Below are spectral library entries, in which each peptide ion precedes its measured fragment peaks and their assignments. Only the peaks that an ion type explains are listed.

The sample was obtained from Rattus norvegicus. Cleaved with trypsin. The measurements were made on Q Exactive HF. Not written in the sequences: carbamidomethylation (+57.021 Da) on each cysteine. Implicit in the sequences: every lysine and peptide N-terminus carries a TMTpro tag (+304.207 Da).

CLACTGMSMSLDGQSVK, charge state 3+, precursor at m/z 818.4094
186.087 <0.09> [int(GQ)]
191.085 <0.07> [int(MS-CO)]
219.080 <0.09> [int(MS)]
305.214 <0.10> [intact tag]
316.150 <0.07> [int(SLD)]
451.320 <1.00> [y1]
465.245 <0.18> [b1]
550.389 <0.42> [y2]
578.329 <0.28> [b2]
637.421 <0.73> [y3]
649.366 <0.82> [b3]
765.480 <0.09> [y4]
781.402 <0.09> [a4]
805.474 <0.56> [y5-NH3]
809.397 <0.52> [b4]
822.500 <0.39> [y5]
892.434 <0.07> [b5-H2O]
910.444 <0.31> [b5]
937.528 <0.35> [y6]
949.455 <0.51> [b6-H2O]
967.466 <0.80> [b6]
1050.612 <0.08> [y7]
1070.512 <0.12> [a7]
1098.507 <0.44> [b7]
1137.643 <0.11> [y8]
1167.528 <0.32> [b8-H2O]
1185.538 <0.39> [b8]
1298.569 <0.07> [b9-H2O]
1316.580 <0.07> [b9]
1385.599 <0.14> [b10-H2O]
1403.611 <0.10> [b10]
Match confidence: firm